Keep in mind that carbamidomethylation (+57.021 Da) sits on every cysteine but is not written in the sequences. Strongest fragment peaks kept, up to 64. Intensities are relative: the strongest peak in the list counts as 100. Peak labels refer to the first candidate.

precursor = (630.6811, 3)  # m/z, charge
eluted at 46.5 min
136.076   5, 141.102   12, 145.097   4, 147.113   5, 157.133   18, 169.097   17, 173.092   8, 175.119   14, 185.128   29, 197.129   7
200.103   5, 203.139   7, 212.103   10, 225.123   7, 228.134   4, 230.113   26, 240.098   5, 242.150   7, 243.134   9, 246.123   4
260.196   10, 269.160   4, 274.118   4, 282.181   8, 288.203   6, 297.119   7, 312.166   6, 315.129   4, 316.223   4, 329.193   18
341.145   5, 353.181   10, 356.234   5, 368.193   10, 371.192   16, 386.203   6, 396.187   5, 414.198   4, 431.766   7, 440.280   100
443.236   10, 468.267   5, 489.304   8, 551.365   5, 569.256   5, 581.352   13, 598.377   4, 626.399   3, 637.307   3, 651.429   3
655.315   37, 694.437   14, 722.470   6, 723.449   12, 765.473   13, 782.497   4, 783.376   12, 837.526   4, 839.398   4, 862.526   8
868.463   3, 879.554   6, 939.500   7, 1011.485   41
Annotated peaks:
y1 +R	175.119
y3 +PG	329.193
y5 +LR	598.377
y6^2 +I	356.234
y7 +A	782.497
y8 +P	879.554
y8^2	440.280
b2 +AT	173.092
b4 +NR	443.236
b6 +PD	655.315
b7 +Q	783.376
b9 +ID	1011.485
y3-NH3	312.166
y4-NH3	468.267
y5-NH3	581.352
y6-NH3	694.437
y7-NH3	765.473
y8-NH3	862.526
y8-NH3^2	431.766
b6-H2O	637.307
a2	145.097
internal PA-CO	141.102
internal AI-CO	157.133
internal PA	169.097
internal AI	185.128
internal QI	242.150
internal PAI	282.181
internal PDQ	341.145
internal PAILR	551.365
internal PDQID	569.256
Matches:
#1 ATNRPDQIDPAILRPGR (confidence 99%)
Modifications: none | Calculated monoisotopic mass: 1889.0231 Da | Explained intensity: 65% | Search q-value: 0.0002 | Source protein: Cell division control protein 48 (CDC48, P25694) | Protein's organism: Saccharomyces cerevisiae | Observed mass: 1889.021 Da

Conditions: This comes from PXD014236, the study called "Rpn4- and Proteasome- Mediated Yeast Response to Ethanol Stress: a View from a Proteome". Organism of origin: Saccharomyces cerevisiae. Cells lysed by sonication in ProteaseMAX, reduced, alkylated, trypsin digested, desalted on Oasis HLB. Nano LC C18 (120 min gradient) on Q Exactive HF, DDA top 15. The sample: medium: YPD. Protease: trypsin. Instrument of acquisition: Q Exactive HF.